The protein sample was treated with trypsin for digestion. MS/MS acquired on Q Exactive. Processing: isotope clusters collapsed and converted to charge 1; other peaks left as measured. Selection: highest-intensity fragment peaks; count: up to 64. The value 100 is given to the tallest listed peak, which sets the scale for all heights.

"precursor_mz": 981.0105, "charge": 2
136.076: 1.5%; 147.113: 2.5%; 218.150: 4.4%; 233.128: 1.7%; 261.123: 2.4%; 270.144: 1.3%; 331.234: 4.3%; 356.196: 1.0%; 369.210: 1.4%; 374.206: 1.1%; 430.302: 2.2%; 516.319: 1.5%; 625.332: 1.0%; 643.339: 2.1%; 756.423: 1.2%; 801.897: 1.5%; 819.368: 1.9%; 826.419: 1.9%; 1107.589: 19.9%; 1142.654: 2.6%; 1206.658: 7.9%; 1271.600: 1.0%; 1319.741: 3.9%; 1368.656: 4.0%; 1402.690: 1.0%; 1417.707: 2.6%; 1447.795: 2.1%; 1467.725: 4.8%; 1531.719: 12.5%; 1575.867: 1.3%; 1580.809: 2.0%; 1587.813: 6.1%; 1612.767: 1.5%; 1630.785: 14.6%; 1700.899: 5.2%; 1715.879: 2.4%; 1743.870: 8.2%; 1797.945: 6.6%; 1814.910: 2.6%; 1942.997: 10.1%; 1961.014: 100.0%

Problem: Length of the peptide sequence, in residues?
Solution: The peptide has 17 residues.

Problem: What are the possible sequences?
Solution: YPLGLC(cam)DAIRNEEVLAK
Match confidence: 0.99

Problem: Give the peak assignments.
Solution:
147.11: y1+
218.15: y2+
331.23: y3+
430.30: y4+
1142.65: y10+
1417.71: y12+
1587.81: y14+
1700.90: y15+
1797.95: y16+
261.12: b2+
374.21: b3+
819.37: b7+
1531.72: b13+
1630.79: b14+
1743.87: b15+
1814.91: b16+
356.20: b3-H2O+
1612.77: b14-H2O+
233.13: a2+
1715.88: a15+
1961.01: precursor+
136.08: imm(Y)